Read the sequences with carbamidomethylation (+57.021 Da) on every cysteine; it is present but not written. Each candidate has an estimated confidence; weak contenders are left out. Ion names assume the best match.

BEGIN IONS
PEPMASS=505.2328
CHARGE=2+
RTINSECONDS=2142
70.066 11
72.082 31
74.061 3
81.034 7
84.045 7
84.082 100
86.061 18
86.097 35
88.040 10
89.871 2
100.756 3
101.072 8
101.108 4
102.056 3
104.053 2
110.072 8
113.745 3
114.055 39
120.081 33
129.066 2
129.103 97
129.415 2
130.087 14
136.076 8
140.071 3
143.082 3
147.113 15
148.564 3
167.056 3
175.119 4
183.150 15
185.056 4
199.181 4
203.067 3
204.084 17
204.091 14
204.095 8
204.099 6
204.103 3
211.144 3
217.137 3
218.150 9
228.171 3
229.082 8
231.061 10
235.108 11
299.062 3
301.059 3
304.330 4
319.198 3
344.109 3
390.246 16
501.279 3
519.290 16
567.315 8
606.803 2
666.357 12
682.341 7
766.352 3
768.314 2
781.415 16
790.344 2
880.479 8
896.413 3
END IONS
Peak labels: y1 147.113, y3 390.246, y4 519.290, y5 666.357, y7 896.413, b1 114.055, b2 229.082, b3 344.109, y1-H2O 129.103, y1-NH3 130.087, y4-H2O 501.279, a1 86.061, immonium E-H2O 84.045, immonium K-NH3 84.082, immonium D 88.040, immonium K 101.108, immonium E 102.056, immonium F 120.081
Possible identities:
- [Acetyl]-ADDFESRK (prob. 99%)
PTMs: acetylation on the N-terminus; Formula: C42H64N12O17; Calculated mass: 1008.4512 Da; Error: -0.2 ppm; Bond coverage: 6 of 7; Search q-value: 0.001; Residues the ladder does not order: S6-R7
Likely interfering peptide: KVVDFTTAK [z=2] - y2 218.150, b2 228.171, y3 319.198, y5 567.315, y6 682.341, y7 781.415, y8 880.479

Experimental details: Proteins were proteolysed with trypsin. Which instrument? Q Exactive.